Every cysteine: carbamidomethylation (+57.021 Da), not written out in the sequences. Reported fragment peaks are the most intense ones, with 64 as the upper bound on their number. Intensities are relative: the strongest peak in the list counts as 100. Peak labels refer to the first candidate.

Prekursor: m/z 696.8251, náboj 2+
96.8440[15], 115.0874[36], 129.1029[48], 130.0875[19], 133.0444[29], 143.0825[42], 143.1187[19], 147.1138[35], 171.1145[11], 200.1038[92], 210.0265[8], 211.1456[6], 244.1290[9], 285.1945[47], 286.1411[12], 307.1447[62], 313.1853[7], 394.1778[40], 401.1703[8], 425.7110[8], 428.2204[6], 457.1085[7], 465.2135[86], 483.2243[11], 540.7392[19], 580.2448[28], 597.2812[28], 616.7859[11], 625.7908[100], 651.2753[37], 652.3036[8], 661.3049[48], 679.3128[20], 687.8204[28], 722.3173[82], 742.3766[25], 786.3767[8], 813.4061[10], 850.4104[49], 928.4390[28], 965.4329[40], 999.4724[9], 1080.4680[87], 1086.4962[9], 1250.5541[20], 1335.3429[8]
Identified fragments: y12^2 = 625.7908, b3 = 200.1038, y10 = 1080.4680, y4 = 465.2135, y7 = 722.3173, y2 = 307.1447, y8 = 850.4104, y13^2 = 661.3049, y1-18 = 129.1029, a4 = 285.1945, b2 = 143.0825, y9 = 965.4329, y3 = 394.1778, y6 = 651.2753, a2 = 115.0874, y1 = 147.1138, immonium C(cam) = 133.0444, b10 = 928.4390, y5 = 580.2448, precursor-18^2 = 687.8204, y11^2 = 597.2812, b8 = 742.3766, y12 = 1250.5541, y10^2 = 540.7392, int. GL-28 = 143.1187, y1-17 = 130.0875, int. GLD = 286.1411, y9^2 = 483.2243, y12-18^2 = 616.7859, int. GL = 171.1145, b9 = 813.4061, b12 = 1086.4962, int. DK = 244.1290, b11 = 999.4724, y13-18^2 = 652.3036, int. GLDD = 401.1703, y8^2 = 425.7110, b4 = 313.1853, b5 = 428.2204
Match: AAGLDDKAADASCK (0.99)
Chemical formula: C55H93N17O23S
Precursor error: +0.4 ppm
Explained intensity: 95%
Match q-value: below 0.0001
Observed mass: 1391.636 Da

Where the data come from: The protein sample was treated with trypsin for digestion. The instrument was Q Exactive.